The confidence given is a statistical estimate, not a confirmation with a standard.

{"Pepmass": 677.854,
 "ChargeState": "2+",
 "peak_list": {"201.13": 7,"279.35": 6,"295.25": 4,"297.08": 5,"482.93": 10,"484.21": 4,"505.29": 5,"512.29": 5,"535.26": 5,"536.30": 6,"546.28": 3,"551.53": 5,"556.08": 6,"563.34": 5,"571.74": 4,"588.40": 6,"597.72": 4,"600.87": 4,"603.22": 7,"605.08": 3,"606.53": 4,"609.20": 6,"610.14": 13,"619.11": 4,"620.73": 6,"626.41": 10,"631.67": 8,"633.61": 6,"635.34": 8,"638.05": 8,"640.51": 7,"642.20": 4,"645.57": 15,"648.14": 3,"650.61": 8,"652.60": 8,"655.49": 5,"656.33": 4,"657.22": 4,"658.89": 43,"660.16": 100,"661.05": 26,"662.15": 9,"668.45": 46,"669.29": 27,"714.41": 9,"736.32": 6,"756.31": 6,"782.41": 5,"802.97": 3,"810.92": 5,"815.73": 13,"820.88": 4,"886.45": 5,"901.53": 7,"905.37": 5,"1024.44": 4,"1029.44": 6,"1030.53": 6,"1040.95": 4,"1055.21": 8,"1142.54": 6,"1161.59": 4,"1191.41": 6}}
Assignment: LVLEGSGYFDVR - 98%
Modifications: none
Formula: C62H95N15O19
Theoretical neutral mass: 1353.6929 Da
Bonds covered: 5 of 11
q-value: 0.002
Organism: Ceratopteris richardii
Residues the ladder does not order: L1-V2, E4-G5, G7-Y8, F9-R12
Ion assignments:
512.29 → b5
536.30 → y4
668.45 → precursor-H2O 2+
756.31 → y6
1029.44 → y9
1142.54 → y10

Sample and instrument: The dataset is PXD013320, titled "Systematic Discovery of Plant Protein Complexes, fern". The sample was prepared from Ceratopteris richardii. Proteins were proteolysed with trypsin. The peptides were measured on Orbitrap Fusion. Fragment masses are of low resolution, good to about 0.5 m/z.